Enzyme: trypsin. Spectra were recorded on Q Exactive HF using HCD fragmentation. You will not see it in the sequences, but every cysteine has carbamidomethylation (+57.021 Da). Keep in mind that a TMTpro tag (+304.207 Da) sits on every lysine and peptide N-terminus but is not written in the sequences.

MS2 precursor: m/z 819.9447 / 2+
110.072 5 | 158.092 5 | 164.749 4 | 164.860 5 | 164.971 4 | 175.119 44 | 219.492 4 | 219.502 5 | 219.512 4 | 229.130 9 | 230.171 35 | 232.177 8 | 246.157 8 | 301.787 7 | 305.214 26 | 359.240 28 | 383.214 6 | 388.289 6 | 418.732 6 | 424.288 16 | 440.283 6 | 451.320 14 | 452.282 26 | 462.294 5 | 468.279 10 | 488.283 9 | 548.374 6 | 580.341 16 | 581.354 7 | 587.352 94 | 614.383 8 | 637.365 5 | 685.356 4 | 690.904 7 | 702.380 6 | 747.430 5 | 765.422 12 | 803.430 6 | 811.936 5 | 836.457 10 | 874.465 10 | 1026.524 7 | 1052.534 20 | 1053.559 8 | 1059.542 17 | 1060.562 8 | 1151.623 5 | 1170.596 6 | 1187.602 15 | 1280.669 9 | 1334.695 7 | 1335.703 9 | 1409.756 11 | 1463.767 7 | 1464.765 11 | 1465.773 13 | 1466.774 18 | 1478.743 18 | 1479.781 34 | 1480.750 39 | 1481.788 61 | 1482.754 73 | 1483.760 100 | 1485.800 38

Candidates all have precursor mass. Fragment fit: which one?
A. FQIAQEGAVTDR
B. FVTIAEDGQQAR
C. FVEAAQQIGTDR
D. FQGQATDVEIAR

Best fit: D
Matched b and y ions by option: 6 for A, 5 for B, 4 for C and 17 for D.

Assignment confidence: 99%
Peaks accounted for: 175.119 y1 +R | 246.157 y2 +A | 359.240 y3 +I | 488.283 y4 +E | 587.352 y5 +V | 702.380 y6 +D | 803.430 y7 +T | 874.465 y8 +A | 1059.542 y10 +GQ | 1187.602 y11 +Q | 452.282 b1 +F | 580.341 b2 +Q | 637.365 b3 +G | 765.422 b4 +Q | 836.457 b5 +A | 1052.534 b7 +TD | 1464.765 b11 | 158.092 y1-NH3 | 229.130 y2-NH3 | 685.356 y6-NH3 | 424.288 a1 | 305.214 cleaved tag | 1465.773 b11 isotope | 1466.774 b11 2nd isotope